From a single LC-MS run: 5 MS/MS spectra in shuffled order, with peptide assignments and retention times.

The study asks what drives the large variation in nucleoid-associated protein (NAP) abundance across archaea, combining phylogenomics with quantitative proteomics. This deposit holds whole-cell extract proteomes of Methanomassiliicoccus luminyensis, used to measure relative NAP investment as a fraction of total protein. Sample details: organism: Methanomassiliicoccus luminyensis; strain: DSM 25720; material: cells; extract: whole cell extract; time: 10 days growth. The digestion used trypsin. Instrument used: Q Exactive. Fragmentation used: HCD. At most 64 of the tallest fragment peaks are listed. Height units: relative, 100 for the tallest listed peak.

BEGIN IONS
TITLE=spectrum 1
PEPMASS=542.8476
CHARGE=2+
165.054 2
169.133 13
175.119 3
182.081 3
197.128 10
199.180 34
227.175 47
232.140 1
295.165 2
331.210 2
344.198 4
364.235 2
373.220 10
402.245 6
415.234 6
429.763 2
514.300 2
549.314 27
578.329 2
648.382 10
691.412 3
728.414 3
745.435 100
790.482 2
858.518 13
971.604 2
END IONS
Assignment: ILIPVFAVGR (99%)
Ion assignments:
* 169.133 = internal PV-CO
* 175.119 = y1
* 197.128 = internal PV
* 199.180 = a2
* 227.175 = b2
* 232.140 = y2
* 331.210 = y3
* 344.198 = internal PVF
* 373.220 = y7^2
* 402.245 = y4
* 415.234 = internal PVFA
* 429.763 = y8^2
* 514.300 = internal PVFAV
* 549.314 = y5
* 648.382 = y6
* 728.414 = y7-NH3
* 745.435 = y7
* 858.518 = y8
* 971.604 = y9
RT (min): 126.8

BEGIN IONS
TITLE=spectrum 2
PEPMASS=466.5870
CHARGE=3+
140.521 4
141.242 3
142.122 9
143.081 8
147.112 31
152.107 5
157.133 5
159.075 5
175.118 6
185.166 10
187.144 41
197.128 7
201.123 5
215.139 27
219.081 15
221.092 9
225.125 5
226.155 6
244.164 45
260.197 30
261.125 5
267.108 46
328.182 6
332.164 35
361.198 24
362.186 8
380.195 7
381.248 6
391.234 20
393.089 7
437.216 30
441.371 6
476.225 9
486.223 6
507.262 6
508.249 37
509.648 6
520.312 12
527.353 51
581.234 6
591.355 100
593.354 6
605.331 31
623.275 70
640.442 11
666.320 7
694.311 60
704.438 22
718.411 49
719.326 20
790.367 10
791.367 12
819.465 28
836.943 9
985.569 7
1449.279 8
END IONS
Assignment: HEIGADALAM[Oxidation]IIK (99%)
Ion assignments:
* 147.112 = y1
* 187.144 = y3^2
* 219.081 = internal AM[Oxidation]
* 260.197 = y2
* 261.125 = internal M[Oxidation]I
* 267.108 = b2
* 332.164 = internal LAM[Oxidation]
* 362.186 = b3-H2O
* 380.195 = b3
* 437.216 = b4
* 508.249 = b5
* 520.312 = y4
* 527.353 = y5-CH4SO
* 591.355 = y5
* 623.275 = b6
* 640.442 = y6-CH4SO
* 666.320 = a7
* 694.311 = b7
* 704.438 = y6
RT (min): 102.7

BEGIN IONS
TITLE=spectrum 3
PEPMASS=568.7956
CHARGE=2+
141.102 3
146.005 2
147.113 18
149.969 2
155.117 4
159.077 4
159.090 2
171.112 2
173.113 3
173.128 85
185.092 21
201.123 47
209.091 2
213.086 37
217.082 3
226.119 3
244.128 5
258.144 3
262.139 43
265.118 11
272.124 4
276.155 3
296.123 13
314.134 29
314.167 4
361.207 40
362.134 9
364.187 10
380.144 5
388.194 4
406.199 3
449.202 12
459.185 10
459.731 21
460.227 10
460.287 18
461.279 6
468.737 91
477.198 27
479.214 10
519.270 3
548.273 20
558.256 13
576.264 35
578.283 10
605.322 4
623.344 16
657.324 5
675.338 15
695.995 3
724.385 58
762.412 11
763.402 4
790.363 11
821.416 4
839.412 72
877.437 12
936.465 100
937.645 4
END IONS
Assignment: VTPDTYVVDK (99%)
Ion assignments:
* 147.113 = y1
* 173.128 = a2
* 185.092 = internal PD-CO
* 201.123 = b2
* 213.086 = internal PD
* 217.082 = internal DT
* 244.128 = y2-H2O
* 262.139 = y2
* 265.118 = internal TY
* 296.123 = internal TPD-H2O
* 314.134 = internal TPD
* 361.207 = y3
* 362.134 = internal DTY-H2O
* 364.187 = internal TYV
* 380.144 = internal DTY
* 459.731 = y8-H2O^2
* 460.227 = y8-NH3^2
* 468.737 = y8^2
* 477.198 = internal PDTY
* 479.214 = internal DTYV
* 576.264 = internal PDTYV
* 605.322 = y5-H2O
* 623.344 = y5
* 675.338 = internal PDTYVV
* 724.385 = y6
* 839.412 = y7
* 936.465 = y8
RT (min): 64.1

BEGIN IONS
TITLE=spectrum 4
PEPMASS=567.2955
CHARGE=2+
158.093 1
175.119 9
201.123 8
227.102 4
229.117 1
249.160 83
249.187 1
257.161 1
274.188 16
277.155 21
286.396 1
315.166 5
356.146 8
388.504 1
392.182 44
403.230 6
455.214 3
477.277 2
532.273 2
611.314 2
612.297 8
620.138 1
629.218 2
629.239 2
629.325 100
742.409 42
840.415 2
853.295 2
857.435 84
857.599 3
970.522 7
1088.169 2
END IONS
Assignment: YIDIPEEVR (99%)
Ion assignments:
* 158.093 = y1-NH3
* 175.119 = y1
* 201.123 = internal ID-CO
* 227.102 = internal PE
* 229.117 = internal ID
* 249.160 = a2
* 257.161 = y2-NH3
* 274.188 = y2
* 277.155 = b2
* 315.166 = y5^2
* 356.146 = internal PEE
* 392.182 = b3
* 403.230 = y3
* 455.214 = internal DIPE
* 532.273 = y4
* 611.314 = y5-H2O
* 612.297 = y5-NH3
* 629.325 = y5
* 742.409 = y6
* 840.415 = y7-NH3
* 857.435 = y7
* 970.522 = y8
RT (min): 90.6

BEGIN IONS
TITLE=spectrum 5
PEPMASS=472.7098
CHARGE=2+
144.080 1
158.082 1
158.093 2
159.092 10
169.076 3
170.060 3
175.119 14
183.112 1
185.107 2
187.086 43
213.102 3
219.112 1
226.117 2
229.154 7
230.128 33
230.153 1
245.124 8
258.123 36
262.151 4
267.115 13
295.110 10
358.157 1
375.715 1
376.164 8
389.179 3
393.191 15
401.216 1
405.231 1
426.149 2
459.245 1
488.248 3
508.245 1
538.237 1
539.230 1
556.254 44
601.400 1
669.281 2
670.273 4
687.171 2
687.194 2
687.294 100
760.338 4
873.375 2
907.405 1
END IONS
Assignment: AWMYMSR (99%)
Ion assignments:
* 158.093 = y1-NH3
* 159.092 = imm(W)
* 175.119 = y1
* 230.128 = a2
* 245.124 = y2-NH3
* 258.123 = b2
* 262.151 = y2
* 267.115 = internal MY-CO
* 295.110 = internal MY
* 376.164 = y3-NH3
* 393.191 = y3
* 426.149 = internal MYM
* 539.230 = y4-NH3
* 556.254 = y4
* 669.281 = y5-H2O
* 670.273 = y5-NH3
* 687.294 = y5
* 873.375 = y6
RT (min): 84.7